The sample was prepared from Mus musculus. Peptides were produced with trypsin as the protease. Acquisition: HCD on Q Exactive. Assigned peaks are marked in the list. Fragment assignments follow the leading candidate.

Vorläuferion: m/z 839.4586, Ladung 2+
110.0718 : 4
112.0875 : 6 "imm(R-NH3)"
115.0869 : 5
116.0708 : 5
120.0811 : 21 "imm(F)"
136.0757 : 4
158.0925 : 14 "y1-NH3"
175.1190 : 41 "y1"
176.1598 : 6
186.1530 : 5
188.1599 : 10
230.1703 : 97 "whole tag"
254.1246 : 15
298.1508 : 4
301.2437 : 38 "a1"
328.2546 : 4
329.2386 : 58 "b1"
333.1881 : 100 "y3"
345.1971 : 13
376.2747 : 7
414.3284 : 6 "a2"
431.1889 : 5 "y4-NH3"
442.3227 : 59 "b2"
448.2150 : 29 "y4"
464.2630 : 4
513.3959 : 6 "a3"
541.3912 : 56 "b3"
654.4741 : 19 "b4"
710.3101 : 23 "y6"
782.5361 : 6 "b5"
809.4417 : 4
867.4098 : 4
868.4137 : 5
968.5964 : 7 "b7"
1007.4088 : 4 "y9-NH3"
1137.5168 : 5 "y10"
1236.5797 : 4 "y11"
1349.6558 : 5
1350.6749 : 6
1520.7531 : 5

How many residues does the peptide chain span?
Its length is 13 residues.

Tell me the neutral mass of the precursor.
It comes to 1676.903 Da, via (m/z − 1.00728) × 2.

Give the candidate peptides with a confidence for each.
1. [+229.1629]-VLVIQADFDDGTR, very strong, 99%